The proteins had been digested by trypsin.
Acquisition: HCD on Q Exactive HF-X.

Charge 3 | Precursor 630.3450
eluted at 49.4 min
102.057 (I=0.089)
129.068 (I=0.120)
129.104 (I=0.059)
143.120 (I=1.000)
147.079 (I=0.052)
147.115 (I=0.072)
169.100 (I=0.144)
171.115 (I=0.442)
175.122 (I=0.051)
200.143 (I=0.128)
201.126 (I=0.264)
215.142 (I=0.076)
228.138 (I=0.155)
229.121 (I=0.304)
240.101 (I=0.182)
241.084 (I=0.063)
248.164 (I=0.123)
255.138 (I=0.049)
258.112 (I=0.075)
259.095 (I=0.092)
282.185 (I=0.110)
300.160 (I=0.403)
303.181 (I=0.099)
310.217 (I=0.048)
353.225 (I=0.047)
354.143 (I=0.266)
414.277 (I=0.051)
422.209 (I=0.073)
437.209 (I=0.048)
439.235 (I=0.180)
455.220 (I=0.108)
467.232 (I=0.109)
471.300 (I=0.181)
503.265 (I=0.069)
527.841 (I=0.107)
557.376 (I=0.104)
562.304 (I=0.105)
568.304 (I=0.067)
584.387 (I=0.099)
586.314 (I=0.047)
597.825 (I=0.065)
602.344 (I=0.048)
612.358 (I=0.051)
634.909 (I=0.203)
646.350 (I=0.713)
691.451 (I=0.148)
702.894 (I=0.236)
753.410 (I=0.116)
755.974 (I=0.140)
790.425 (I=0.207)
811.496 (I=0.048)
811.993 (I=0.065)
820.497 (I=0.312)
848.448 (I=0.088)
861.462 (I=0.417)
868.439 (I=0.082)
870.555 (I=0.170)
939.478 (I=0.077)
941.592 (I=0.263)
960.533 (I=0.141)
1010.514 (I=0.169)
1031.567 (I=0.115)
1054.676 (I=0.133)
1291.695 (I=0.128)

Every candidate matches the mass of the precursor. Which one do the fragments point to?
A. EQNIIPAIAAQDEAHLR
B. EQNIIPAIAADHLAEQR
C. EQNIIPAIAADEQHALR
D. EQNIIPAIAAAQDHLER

EQNIIPAIAADHLAEQR, listed as B.

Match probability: 99%
Marked peaks:
y(1) 175.122
y(2) 303.181
y(4) 503.265
y(6) 753.410
y(7) 868.439
y(8) 939.478
y(9) 1010.514
y(10)(2+) 562.304
y(11)(2+) 597.825
y(12) 1291.695
y(12)(2+) 646.350
y(13)(2+) 702.894
b(2) 258.112
b(2)-18 240.101
b(2)-17 241.084
b(3)-18 354.143
b(4)-18 467.232
a(1) 102.057
int(IPA) 282.185
int(PAIA) 353.225